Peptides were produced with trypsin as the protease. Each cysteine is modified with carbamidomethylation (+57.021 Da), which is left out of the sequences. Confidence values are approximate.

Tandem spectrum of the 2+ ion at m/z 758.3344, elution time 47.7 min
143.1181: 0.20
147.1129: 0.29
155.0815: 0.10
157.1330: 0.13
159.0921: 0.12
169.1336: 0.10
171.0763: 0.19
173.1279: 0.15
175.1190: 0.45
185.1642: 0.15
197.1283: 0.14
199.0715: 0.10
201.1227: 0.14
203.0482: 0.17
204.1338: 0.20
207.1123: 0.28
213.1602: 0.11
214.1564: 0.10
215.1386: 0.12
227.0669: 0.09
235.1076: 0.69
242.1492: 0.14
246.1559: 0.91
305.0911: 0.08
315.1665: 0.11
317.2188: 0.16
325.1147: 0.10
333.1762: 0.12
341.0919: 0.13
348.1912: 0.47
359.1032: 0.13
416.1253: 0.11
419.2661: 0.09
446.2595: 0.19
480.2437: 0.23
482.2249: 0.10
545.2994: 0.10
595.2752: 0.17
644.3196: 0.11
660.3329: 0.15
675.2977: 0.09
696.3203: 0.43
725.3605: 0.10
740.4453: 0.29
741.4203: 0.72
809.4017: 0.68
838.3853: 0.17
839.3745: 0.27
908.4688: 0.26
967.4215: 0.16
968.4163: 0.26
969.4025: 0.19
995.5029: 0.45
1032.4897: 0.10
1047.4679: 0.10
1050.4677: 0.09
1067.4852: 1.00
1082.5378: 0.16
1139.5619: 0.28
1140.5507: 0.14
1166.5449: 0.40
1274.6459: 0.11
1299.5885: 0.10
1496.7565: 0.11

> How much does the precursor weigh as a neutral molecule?
First m/z − 1.00728, then × 2: 1514.654 Da.

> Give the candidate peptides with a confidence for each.
* ESCGSSVLTDFEGK - very high

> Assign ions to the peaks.
147.1129 (y1+), 199.0715 (b2-H2O+), 204.1338 (y2+), 305.0911 (int. SCG), 315.1665 (y3-H2O+), 333.1762 (y3+), 359.1032 (b3-H2O+), 416.1253 (b4-H2O+), 480.2437 (y4+), 595.2752 (y5+), 696.3203 (y6+), 809.4017 (y7+), 908.4688 (y8+), 995.5029 (y9+), 1082.5378 (y10+), 1139.5619 (y11+), 1299.5885 (y12+)

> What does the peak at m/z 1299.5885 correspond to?
What appears at m/z 1299.5885 is y12+, namely the last 12 residues (CGSSVLTDFEGK), charge 1+.

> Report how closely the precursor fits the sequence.
From the calculated m/z, 758.3352, an error of -1.1 ppm follows.